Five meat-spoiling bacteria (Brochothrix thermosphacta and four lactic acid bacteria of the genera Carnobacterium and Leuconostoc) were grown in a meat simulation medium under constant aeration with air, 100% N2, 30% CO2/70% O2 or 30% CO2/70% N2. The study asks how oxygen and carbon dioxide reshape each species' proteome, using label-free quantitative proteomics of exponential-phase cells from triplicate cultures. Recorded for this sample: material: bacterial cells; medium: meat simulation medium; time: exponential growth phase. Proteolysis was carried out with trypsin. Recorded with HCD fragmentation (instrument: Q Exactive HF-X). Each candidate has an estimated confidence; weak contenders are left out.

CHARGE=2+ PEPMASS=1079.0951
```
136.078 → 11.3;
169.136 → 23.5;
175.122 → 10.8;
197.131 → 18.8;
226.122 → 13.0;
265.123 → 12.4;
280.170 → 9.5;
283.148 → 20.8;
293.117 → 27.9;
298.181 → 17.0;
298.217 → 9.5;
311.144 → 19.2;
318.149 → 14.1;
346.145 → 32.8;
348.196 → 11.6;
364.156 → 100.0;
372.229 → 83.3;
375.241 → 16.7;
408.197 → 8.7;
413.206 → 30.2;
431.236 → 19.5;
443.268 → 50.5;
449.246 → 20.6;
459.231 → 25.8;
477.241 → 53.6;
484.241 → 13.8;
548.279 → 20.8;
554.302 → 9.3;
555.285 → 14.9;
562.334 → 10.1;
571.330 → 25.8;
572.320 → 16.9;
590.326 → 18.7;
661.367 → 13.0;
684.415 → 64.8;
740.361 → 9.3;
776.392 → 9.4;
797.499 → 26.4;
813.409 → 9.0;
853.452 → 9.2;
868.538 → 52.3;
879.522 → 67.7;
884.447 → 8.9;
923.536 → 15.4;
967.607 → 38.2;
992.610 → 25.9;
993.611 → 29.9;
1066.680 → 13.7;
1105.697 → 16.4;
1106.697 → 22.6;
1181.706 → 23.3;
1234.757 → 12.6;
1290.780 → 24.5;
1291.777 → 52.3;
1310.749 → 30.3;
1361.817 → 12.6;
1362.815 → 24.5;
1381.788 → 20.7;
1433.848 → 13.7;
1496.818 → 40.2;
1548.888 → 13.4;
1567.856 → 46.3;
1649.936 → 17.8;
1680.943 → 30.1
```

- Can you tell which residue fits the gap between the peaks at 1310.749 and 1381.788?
  Observed difference: 71.039. Matching residue: alanine (A). Residue mass: 71.037.

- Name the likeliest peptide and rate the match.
  1) EYAILADAEDVVAILQAPQK (0.99)

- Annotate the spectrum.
  364.156 b3, 372.229 y3, 684.415 y6, 477.241 b4, 868.538 y8, 443.268 y4, 1567.856 y15, 1496.818 y14, 967.607 y9, 346.145 b3-18, 1310.749 y12, 1680.943 y16, 293.117 b2, 797.499 y7, 571.330 y5, 459.231 b4-18, 1181.706 y11, 1381.788 y13, 449.246 a4, 590.326 b5, 572.320 b5-18, 1066.680 y10, 661.367 b6, 226.122 internal-PQ, 265.123 a2, 348.196 internal-YAI, 136.078 imm(Y), 562.334 a5, 298.217 internal-AIL, 776.392 b7, 554.302 y5-17

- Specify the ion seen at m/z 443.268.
  That's y4 at m/z 443.268, in other words the last 4 residues (APQK), charge 1+.

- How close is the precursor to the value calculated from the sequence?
  Calculated m/z: 1079.0755; error: +18.1 ppm.

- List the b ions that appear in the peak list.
  b2, b3, b4, b5, b6 and b7.